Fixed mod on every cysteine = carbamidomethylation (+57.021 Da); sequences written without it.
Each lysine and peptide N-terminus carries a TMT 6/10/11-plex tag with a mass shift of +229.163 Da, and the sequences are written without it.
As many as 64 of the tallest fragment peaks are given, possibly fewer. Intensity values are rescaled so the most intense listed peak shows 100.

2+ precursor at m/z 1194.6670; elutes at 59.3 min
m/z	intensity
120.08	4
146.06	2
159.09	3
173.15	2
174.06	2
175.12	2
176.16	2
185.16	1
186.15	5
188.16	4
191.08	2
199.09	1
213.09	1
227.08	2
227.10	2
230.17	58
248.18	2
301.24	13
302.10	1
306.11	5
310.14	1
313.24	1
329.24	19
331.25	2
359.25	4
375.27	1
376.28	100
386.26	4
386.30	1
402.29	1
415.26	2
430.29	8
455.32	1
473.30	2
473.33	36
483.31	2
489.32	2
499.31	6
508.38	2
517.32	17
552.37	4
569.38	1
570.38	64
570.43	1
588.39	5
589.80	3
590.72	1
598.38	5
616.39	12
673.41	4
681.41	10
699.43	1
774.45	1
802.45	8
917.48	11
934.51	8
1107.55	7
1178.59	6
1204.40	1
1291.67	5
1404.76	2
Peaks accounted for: [(376.28, "y1"), (473.33, "y2"), (570.38, "y3"), (699.43, "y4"), (329.24, "b1"), (430.29, "b2"), (517.32, "b3"), (616.39, "b4"), (673.41, "b5"), (802.45, "b6"), (917.48, "b7"), (1107.55, "b8"), (1178.59, "b9"), (1291.67, "b10"), (1404.76, "b11"), (359.25, "y1-NH3"), (455.32, "y2-H2O"), (552.37, "y3-H2O"), (681.41, "y4-H2O"), (499.31, "b3-H2O"), (598.38, "b4-H2O"), (301.24, "a1"), (402.29, "a2"), (489.32, "a3"), (588.39, "a4"), (227.10, "internal EP"), (302.10, "internal GED"), (306.11, "internal DW[Trp->Kynurenin]"), (159.09, "imm. W"), (230.17, "cleaved tag")]
Peptide call: VTSVGEDW[Trp->Kynurenin]AILVWEPPK (90%)
Modified residues: oxidation to kynurenine on W8; Molecular formula: C106[13C]8H176N22[15N]2O31; Matched intensity: 86%; Cleavages seen: 15 of 16; Protein: Myosin-binding protein C, fast-type (Mybpc2, Q5XKE0); Order taken from the database: V12-W13

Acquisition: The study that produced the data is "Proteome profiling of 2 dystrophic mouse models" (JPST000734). The specimen is from Mus musculus. Sample conditions: strain: C57BL/6 background; material: tibialis anterior muscle; health: mixed: healthy and Duchenne muscular dystrophy models; time: 80 weeks of age; multiplexed genotypes: wild type, mdx, mdx52 (3 mice each); fraction: IEF fraction 30. Digestion: trypsin. MS2 spectra: HCD, acquired on Q Exactive.